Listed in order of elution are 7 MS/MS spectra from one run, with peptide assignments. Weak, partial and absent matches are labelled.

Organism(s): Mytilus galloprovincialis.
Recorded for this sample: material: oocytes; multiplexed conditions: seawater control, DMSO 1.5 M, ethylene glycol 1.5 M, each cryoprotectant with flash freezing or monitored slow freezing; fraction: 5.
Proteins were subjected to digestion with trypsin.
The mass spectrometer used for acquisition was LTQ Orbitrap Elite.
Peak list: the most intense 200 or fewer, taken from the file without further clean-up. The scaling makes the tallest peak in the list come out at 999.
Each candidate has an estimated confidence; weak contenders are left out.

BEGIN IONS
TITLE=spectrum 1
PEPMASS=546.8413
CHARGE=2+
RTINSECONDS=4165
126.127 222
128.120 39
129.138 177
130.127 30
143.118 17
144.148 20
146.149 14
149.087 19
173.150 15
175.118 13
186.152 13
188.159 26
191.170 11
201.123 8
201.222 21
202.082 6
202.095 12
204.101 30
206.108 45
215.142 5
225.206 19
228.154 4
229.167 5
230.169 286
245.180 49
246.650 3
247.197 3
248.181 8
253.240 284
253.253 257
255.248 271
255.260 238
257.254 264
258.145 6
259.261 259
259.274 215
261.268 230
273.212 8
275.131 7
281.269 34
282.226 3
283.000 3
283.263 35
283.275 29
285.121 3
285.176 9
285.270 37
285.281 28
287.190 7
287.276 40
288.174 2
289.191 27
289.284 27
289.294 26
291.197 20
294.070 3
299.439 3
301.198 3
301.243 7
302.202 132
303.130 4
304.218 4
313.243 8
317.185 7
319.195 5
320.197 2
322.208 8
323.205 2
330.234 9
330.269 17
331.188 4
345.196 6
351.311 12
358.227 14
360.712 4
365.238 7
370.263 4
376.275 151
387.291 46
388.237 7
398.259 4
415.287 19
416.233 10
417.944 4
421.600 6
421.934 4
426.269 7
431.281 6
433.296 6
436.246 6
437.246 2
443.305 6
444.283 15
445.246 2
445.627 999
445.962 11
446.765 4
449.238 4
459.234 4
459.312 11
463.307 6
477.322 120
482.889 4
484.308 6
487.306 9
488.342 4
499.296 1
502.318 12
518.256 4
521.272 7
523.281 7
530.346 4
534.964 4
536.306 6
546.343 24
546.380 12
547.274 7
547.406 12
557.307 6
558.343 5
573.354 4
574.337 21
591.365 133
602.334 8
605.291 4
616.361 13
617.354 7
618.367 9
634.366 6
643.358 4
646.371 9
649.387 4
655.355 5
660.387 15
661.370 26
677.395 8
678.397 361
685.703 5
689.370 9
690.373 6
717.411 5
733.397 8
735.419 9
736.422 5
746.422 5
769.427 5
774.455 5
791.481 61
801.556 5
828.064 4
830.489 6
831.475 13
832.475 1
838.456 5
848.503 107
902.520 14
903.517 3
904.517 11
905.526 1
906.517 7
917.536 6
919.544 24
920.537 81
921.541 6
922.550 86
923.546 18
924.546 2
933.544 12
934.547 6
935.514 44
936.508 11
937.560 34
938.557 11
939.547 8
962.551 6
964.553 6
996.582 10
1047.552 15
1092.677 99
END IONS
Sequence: no confident match

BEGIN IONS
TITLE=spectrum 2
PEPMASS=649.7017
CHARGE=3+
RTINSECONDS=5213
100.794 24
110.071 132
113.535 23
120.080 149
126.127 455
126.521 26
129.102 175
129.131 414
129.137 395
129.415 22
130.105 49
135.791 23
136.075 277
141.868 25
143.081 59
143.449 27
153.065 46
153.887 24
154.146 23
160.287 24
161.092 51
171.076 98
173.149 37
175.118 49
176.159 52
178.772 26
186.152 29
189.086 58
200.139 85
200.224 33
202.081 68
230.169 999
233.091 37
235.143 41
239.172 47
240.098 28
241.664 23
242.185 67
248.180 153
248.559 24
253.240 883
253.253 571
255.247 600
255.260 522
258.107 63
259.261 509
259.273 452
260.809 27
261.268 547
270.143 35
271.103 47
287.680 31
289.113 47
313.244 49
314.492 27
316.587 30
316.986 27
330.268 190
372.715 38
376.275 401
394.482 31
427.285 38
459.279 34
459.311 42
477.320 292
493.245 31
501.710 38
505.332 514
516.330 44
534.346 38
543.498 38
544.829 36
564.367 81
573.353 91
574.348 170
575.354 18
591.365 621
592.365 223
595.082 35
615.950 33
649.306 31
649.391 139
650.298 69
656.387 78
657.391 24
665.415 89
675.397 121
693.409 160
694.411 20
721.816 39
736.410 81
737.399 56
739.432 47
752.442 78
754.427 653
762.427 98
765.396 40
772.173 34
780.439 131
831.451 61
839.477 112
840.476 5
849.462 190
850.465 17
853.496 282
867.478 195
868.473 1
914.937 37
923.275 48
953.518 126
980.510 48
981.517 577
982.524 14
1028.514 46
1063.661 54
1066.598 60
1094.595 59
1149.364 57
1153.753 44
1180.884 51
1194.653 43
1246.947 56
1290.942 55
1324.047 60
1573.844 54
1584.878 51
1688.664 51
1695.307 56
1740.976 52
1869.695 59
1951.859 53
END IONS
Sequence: K[TMT6plex]FSTSSNIVYNTK[TMT6plex]
ID confidence: 99%
Close rivals: -
Formula: C82[13C]8H145N19[15N]2O26 | Residues the ladder does not order: K1-F2, S3-T4
Identified fragments: 120.080 = imm(F) | 126.127 = tag reporter | 129.131 = tag reporter | 129.137 = tag reporter | 136.075 = imm(Y) | 230.169 = whole tag | 271.103 = internal-SSN-18 | 287.680 = b3-18^2+ | 289.113 = internal-SSN | 330.268 = a1 | 376.275 = y1 | 459.311 = y2-18 | 477.320 = y2 | 505.332 = b2 | 564.367 = a3 | 573.353 = y3-18 | 574.348 = b3-18 | 575.354 = b3-18 isotope | 591.365 = y3 | 592.365 = y3 isotope | 665.415 = a4 | 675.397 = b4-18 | 693.409 = b4 | 694.411 = b4 isotope | 736.410 = y4-18 | 737.399 = y4-17 | 754.427 = y4 | 762.427 = b5-18 | 780.439 = b5 | 839.477 = a6 | 840.476 = a6 isotope | 849.462 = b6-18 | 850.465 = b6-18 isotope | 853.496 = y5 | 867.478 = b6 | 953.518 = a7 | 981.517 = b7 | 982.524 = b7 isotope | 1094.595 = b8

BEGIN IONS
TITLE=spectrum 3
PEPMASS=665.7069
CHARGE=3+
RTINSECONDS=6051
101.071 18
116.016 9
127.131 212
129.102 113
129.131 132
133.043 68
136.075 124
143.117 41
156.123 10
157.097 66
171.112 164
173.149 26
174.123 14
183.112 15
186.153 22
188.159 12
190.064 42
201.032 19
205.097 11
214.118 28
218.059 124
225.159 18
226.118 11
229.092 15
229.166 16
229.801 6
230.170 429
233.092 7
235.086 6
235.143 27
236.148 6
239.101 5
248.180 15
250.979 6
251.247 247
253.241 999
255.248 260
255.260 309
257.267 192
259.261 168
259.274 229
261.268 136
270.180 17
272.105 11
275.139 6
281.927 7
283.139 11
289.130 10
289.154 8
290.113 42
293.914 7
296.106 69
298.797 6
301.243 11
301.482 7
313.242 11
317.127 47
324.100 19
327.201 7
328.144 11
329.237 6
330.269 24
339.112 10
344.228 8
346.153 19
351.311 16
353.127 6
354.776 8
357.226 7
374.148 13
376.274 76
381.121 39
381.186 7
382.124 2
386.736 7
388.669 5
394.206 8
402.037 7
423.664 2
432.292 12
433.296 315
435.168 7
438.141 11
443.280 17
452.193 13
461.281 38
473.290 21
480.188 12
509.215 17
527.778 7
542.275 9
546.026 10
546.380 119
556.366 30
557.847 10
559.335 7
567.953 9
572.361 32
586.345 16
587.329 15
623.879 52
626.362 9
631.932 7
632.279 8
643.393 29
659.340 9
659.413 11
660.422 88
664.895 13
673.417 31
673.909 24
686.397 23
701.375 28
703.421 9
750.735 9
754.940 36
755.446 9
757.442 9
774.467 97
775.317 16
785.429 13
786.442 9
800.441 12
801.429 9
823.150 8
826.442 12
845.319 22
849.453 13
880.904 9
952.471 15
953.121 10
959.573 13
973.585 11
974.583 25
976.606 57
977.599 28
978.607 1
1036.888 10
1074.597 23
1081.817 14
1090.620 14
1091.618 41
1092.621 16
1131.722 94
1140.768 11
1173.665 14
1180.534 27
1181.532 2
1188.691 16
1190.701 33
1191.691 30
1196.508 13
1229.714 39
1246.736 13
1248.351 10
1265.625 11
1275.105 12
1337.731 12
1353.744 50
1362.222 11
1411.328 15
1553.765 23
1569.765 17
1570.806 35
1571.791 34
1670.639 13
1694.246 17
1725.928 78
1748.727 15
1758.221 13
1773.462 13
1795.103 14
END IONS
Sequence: IGVGC[Carbamidomethyl]YVDK[TMT6plex]NNLGK[TMT6plex]
ID confidence: 99%
Close rivals: -
Formula: C82[13C]8H149N21[15N]2O25S | Residues the ladder does not order: I1-G2
Identified fragments: 127.131 = tag reporter | 129.131 = tag reporter | 133.043 = imm(C(cam)) | 136.075 = imm(Y) | 143.117 = a2 | 171.112 = b2 | 214.118 = internal-GVG | 230.170 = whole tag | 270.180 = b3 | 317.127 = internal-VGC[Carbamidomethyl] | 327.201 = b4 | 374.148 = internal-GVGC[Carbamidomethyl] | 376.274 = y1 | 381.121 = internal-GC[Carbamidomethyl]Y | 382.124 = internal-GC[Carbamidomethyl]Y isotope | 433.296 = y2 | 480.188 = internal-VGC[Carbamidomethyl]Y | 546.380 = y3 | 557.847 = y6-17^2+ | 572.361 = internal-VDK[TMT6plex] | 586.345 = internal-K[TMT6plex]NN | 587.329 = internal-DK[TMT6plex]N | 623.879 = y7^2+ | 632.279 = b6-18 | 643.393 = y4-17 | 659.340 = b10-18^2+ | 660.422 = y4 | 673.417 = y8^2+ | 686.397 = internal-VDK[TMT6plex]N | 701.375 = internal-DK[TMT6plex]NN | 754.940 = y9^2+ | 755.446 = y9^2+ isotope | 757.442 = y5-17 | 774.467 = y5 | 826.442 = y10-17^2+ | 1131.722 = y6 | 1229.714 = y7-17 | 1725.928 = y11

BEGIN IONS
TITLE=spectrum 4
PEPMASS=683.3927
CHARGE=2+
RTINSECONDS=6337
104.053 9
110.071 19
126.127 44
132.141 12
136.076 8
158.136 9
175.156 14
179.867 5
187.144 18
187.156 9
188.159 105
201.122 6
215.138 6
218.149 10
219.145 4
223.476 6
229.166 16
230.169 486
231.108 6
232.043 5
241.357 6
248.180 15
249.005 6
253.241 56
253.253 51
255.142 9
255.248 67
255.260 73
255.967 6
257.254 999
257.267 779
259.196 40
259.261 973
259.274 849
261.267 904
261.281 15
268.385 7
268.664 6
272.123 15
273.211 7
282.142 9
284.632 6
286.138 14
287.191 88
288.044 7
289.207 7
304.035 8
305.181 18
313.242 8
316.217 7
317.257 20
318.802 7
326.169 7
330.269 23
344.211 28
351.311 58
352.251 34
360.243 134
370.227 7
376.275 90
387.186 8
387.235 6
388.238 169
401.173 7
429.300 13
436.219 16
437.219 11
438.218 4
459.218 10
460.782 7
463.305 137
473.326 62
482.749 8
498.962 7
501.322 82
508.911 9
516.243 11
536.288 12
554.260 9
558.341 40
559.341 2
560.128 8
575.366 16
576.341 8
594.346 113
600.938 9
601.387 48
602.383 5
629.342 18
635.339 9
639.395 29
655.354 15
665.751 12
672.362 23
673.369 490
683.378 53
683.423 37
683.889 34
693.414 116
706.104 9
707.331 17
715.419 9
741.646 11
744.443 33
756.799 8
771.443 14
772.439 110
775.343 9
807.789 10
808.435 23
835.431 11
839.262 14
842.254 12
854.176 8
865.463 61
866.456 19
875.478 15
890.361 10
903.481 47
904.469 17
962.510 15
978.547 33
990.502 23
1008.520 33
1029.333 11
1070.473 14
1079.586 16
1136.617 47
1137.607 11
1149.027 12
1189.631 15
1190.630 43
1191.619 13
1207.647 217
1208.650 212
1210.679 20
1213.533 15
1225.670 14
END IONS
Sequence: [TMT6plex]-GTIGDVMSK[TMT6plex]
ID confidence: 75%
Close rivals: -
Identified fragments: 104.053 = imm(M) | 126.127 = tag reporter | 230.169 = whole tag | 259.196 = a1 | 272.123 = internal-GDV | 286.138 = internal-IGD | 287.191 = b1 | 360.243 = a2 | 370.227 = b2-18 | 376.275 = y1 | 387.186 = internal-TIGD | 388.238 = b2 | 463.305 = y2 | 473.326 = a3 | 501.322 = b3 | 558.341 = b4 | 559.341 = b4 isotope | 576.341 = y3-18 | 594.346 = y3 | 655.354 = b5-18 | 673.369 = b5 | 693.414 = y4 | 744.443 = a6 | 772.439 = b6 | 808.435 = y5 | 865.463 = y6 | 875.478 = a7 | 903.481 = b7 | 962.510 = a8 | 978.547 = y7 | 990.502 = b8 | 1079.586 = y8

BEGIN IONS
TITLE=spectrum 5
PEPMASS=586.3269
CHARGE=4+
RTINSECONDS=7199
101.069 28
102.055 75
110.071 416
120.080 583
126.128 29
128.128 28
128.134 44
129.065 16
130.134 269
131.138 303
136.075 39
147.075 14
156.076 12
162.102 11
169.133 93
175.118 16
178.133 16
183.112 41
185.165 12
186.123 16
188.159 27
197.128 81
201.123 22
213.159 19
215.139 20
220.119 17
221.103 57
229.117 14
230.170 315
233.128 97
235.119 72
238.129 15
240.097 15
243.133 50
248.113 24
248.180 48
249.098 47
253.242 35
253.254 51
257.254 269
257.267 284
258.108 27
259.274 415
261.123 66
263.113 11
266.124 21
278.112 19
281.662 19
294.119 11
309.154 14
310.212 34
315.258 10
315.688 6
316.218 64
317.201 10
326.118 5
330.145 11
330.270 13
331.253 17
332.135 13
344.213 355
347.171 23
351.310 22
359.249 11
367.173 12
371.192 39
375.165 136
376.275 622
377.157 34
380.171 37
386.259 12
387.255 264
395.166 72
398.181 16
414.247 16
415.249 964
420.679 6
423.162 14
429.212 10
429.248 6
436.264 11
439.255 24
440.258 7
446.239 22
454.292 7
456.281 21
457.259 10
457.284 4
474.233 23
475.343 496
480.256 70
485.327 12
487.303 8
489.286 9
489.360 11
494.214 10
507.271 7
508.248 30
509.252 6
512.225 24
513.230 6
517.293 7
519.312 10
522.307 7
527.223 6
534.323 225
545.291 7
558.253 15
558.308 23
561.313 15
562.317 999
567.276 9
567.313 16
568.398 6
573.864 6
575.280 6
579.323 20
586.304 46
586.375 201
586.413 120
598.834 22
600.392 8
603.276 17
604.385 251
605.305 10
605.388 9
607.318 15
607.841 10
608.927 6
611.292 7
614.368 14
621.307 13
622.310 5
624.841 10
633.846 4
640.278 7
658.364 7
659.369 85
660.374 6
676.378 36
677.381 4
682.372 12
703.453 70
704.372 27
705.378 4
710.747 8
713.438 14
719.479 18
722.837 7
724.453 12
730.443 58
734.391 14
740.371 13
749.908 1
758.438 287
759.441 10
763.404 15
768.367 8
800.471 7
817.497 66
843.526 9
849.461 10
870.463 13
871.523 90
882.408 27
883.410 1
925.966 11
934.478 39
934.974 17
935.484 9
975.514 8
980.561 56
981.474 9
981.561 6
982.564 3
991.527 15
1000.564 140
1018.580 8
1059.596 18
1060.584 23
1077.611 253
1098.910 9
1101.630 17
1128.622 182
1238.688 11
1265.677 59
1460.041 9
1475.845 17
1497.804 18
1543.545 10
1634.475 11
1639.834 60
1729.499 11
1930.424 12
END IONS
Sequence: [TMT6plex]-NAFPVIEQHPYNVDIK[TMT6plex]
ID confidence: 75%
Close rivals: -
Identified fragments: 101.069 = imm(Q) | 102.055 = imm(E) | 110.071 = imm(H) | 120.080 = imm(F) | 126.128 = tag reporter | 128.128 = tag reporter | 128.134 = tag reporter | 130.134 = tag reporter | 131.138 = tag reporter | 136.075 = imm(Y) | 169.133 = internal-PV-28 | 185.165 = internal-VI-28 | 197.128 = internal-PV | 201.123 = internal-DI-28 | 213.159 = internal-VI | 215.139 = internal-IE-28 | 229.117 = internal-DI | 230.170 = whole tag | 233.128 = internal-PY-28 | 235.119 = internal-HP | 238.129 = internal-QH-28 | 240.097 = internal-EQ-18 | 243.133 = internal-IE | 258.108 = internal-EQ | 261.123 = internal-PY | 266.124 = internal-QH | 278.112 = internal-YN | 310.212 = internal-PVI | 316.218 = a1 | 344.213 = b1 | 359.249 = y1-17 | 371.192 = internal-IEQ | 375.165 = internal-PYN | 376.275 = y1 | 377.157 = internal-EQH-18 | 387.255 = a2 | 395.166 = internal-EQH | 398.181 = internal-HPY | 415.249 = b2 | 439.255 = internal-PVIE | 440.258 = internal-PVIE isotope | 474.233 = internal-PYNV | 489.360 = y2 | 508.248 = internal-IEQH | 509.252 = internal-IEQH isotope | 512.225 = internal-HPYN | 513.230 = internal-HPYN isotope | 534.323 = a3 | 545.291 = b3-17 | 562.317 = b3 | 567.313 = internal-PVIEQ | 586.375 = y3-18 | 598.834 = y8-18^2+ | 604.385 = y3 | 605.388 = y3 isotope | 607.841 = y8^2+ | 659.369 = b4 | 660.374 = b4 isotope | 703.453 = y4 | 704.372 = internal-PVIEQH | 705.378 = internal-PVIEQH isotope | 730.443 = a5 | 758.438 = b5 | 759.441 = b5 isotope | 763.404 = b11^2+ | 800.471 = y5-17 | 817.497 = y5 | 843.526 = a6 | 871.523 = b6 | 980.561 = y6 | 981.561 = y6 isotope | 982.564 = y6 2nd isotope | 991.527 = y15-17^2+ | 1000.564 = b7 | 1059.596 = y7-18 | 1060.584 = y7-17 | 1077.611 = y7 | 1128.622 = b8 | 1265.677 = b9 | 1639.834 = b12

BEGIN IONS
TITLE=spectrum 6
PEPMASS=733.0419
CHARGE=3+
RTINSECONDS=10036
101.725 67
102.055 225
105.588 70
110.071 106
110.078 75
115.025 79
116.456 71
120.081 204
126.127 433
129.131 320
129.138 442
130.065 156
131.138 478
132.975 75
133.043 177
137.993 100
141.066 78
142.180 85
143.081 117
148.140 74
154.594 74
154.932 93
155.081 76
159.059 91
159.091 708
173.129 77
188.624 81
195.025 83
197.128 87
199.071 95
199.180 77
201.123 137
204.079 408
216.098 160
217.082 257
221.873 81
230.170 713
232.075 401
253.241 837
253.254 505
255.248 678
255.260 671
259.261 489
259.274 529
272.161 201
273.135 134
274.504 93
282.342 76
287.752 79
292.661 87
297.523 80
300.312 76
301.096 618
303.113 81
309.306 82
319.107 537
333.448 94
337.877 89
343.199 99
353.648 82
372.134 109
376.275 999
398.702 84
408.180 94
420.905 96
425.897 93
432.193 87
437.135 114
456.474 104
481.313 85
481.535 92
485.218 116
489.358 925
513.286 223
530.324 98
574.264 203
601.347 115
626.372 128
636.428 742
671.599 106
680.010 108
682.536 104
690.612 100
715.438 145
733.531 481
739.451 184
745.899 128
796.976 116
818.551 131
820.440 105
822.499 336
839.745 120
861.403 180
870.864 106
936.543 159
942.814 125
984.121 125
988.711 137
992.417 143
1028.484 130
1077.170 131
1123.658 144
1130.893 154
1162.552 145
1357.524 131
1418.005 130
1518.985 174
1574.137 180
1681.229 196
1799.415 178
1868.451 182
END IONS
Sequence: C[Carbamidomethyl]ASIAAVSEEAATNWFIK[TMT6plex]
ID confidence: 99%
Close rivals: -
Formula: C95[13C]4H154N23[15N]O30S | Residues the ladder does not order: C1-A2, V7-T13
Identified fragments: 102.055 = imm(E) | 120.081 = imm(F) | 126.127 = tag reporter | 129.131 = tag reporter | 129.138 = tag reporter | 131.138 = tag reporter | 133.043 = a1 | 159.091 = imm(W) | 204.079 = a2 | 230.170 = whole tag | 232.075 = b2 | 272.161 = internal-ASI | 301.096 = b3-18 | 319.107 = b3 | 343.199 = internal-ASIA | 376.275 = y1 | 432.193 = b4 | 485.218 = b5-18 | 489.358 = y2 | 574.264 = b6 | 636.428 = y3 | 822.499 = y4 | 936.543 = y5

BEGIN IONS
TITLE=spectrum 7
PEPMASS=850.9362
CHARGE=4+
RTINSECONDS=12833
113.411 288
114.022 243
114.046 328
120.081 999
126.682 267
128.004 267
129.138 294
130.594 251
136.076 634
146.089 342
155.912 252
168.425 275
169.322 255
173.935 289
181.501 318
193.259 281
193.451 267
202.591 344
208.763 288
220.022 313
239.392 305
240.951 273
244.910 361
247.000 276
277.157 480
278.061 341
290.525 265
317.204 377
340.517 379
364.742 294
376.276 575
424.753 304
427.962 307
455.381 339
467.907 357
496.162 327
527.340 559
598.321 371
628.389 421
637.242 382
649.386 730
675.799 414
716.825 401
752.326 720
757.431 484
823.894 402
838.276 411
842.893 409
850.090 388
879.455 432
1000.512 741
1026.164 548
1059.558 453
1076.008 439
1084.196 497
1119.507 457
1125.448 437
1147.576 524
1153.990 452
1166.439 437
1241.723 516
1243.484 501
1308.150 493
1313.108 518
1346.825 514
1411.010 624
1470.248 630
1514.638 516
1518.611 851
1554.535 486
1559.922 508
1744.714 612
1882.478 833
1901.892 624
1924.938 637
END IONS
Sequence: [TMT6plex]-SPLTEENFLYNDIVDAVNMQQTSWK[TMT6plex]
ID confidence: 85%
Close rivals: -
Formula: C146[13C]8H236N34[15N]2O48S | Residues the ladder does not order: P2-L3, E6-N7, L9-T22, S23-W24
Identified fragments: 120.081 = imm(F) | 129.138 = tag reporter | 136.076 = imm(Y) | 317.204 = b1 | 376.276 = y1 | 527.340 = b3 | 628.389 = b4 | 649.386 = y3 | 757.431 = b5 | 1000.512 = b7 | 1147.576 = b8